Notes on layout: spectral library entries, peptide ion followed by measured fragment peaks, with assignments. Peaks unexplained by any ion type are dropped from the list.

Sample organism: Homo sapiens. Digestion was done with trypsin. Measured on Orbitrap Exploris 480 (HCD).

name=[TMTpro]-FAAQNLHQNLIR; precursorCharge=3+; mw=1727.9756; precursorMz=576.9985
mz	rel. int.	annotation
1277.707	83	y11
1206.671	73	y10
1135.632	58	y9
1118.609	42	y9-NH3
1007.574	135	y8
949.541	64	b6
893.531	107	y7
836.458	228	b5
808.464	41	a5
780.447	390	y6
763.424	48	y6-NH3
722.416	217	b4
694.422	37	a4
643.388	393	y5
626.361	82	y5-NH3
594.357	370	b3
566.363	48	a3
523.320	509	b2
515.330	159	y4
498.304	46	y4-NH3
493.252	71	QNLH internal
452.283	273	b1
424.288	57	a1
401.287	46	y3
390.728	80	y6 2+
356.193	60	QNL internal
305.215	194	intact tag
288.203	57	y2
271.176	49	y2-NH3
266.125	77	HQ internal
251.150	36	LH internal
243.109	86	QN internal
200.103	47	AQ internal
175.119	450	y1
158.093	82	y1-NH3
120.081	151	immonium F
112.087	43	immonium R-NH3
110.071	999	immonium H
//
Conf.: 99%